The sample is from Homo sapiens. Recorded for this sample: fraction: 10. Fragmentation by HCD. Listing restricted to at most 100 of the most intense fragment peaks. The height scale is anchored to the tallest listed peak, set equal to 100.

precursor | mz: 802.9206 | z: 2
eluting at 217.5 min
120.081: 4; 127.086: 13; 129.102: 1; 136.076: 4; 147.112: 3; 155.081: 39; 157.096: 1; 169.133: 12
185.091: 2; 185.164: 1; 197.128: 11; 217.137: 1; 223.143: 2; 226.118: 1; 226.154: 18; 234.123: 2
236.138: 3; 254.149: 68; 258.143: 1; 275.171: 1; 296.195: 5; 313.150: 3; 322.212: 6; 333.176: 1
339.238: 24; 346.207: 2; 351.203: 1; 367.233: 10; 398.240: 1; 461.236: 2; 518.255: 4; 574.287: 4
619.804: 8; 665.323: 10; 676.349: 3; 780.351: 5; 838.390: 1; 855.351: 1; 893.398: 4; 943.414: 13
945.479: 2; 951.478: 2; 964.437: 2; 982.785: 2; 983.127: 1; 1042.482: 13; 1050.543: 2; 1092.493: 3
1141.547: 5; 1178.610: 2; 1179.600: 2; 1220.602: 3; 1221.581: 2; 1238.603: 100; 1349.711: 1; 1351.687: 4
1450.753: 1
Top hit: GPVIPVVYDFGDAQK
Est. probability: 99%
Alternatives: none found
Modified residues: none; Precursor error: +1.3 ppm; Bonds covered: 13 of 14; Source protein: Intelectin-1 (ITLN1, Q8WWA0); Protein's organism: Homo sapiens; Precursor neutral mass: 1603.827 Da; Order not fixed by the main ion series: G1-P2
Peaks accounted for: 120.081 (F immonium), 127.086 (a2), 129.102 (y1-H2O), 136.076 (Y immonium), 147.112 (y1), 155.081 (b2), 169.133 (int. PV-CO), 197.128 (int. PV), 226.154 (a3), 236.138 (b3-H2O), 254.149 (b3), 258.143 (y2-NH3), 275.171 (y2), 296.195 (int. PVV), 339.238 (a4), 346.207 (y3), 367.233 (b4), 461.236 (y4), 518.255 (y5), 574.287 (int. PVVYD), 619.804 (y11++), 665.323 (y6), 676.349 (y12++), 780.351 (y7), 943.414 (y8), 1042.482 (y9), 1141.547 (y10), 1220.602 (y11-H2O), 1221.581 (y11-NH3), 1238.603 (y11), 1351.687 (y12), 1450.753 (y13)